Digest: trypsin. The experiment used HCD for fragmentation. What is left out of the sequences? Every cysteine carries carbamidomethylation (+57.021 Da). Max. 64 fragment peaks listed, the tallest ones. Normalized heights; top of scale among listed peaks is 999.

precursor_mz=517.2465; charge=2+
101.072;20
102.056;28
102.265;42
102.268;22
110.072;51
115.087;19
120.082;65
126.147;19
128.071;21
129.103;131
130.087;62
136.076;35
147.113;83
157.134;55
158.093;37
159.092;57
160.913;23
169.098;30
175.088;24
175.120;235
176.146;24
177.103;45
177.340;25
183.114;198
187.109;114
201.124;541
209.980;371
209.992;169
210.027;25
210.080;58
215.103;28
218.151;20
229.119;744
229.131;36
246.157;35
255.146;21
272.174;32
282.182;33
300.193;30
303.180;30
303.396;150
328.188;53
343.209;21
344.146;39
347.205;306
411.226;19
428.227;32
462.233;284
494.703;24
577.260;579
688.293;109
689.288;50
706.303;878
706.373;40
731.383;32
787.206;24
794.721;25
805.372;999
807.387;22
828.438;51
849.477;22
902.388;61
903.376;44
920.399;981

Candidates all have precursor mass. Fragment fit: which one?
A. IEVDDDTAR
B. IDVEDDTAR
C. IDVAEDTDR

(B)

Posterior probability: 99%
Annotation: Imm-E 102.056; y1-17 158.093; y1 175.120; internal DV-28 187.109; a2 201.124; internal DV 215.103; b2 229.119; y2-17 229.131; y2 246.157; a3 300.193; b3 328.188; internal DVE 344.146; y3 347.205; y4 462.233; y5 577.260; y6-18 688.293; y6 706.303; y7 805.372; y8-18 902.388; y8-17 903.376; y8 920.399